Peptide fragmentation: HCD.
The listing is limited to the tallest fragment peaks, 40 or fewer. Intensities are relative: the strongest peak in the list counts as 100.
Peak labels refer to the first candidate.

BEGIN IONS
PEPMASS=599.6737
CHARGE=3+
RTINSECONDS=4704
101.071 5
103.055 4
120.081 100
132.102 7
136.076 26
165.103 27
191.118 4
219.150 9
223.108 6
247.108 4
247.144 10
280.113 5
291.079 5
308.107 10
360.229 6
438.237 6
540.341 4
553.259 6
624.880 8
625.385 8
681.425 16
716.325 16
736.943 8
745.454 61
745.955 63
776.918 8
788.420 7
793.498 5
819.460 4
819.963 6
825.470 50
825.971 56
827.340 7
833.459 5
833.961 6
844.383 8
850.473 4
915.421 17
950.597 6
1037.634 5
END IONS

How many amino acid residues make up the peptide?
14 residues in total.

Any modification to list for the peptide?
Yes; carbamidomethylation on C2.

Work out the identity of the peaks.
132.102 [y1+ +L], 540.341 [y5+], 793.498 [y7+ +PR], 624.880 [y10++ +LWR], 681.425 [y11++ +L], 745.454 [y12++ +Q], 825.470 [y13++ +C[+57.0215]], 308.107 [b2+ +FC[+57.0215]], 776.918 [b12++], 833.459 [b13++ +L], 736.943 [y12-NH3++], 280.113 [a2+], 101.071 [imm(Q)], 120.081 [imm(F)], 625.385 [y10++ 13C], 745.955 [y12++ 13C], 825.971 [y13++ 13C], 833.961 [b13++ 13C]

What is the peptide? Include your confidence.
1) FC[+57.0215]QLLWRPRPPTLL - 99%

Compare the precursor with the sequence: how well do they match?
Error in ppm: +4.1 (calculated m/z 599.6713).

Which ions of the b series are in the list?
b2, b12 and b13.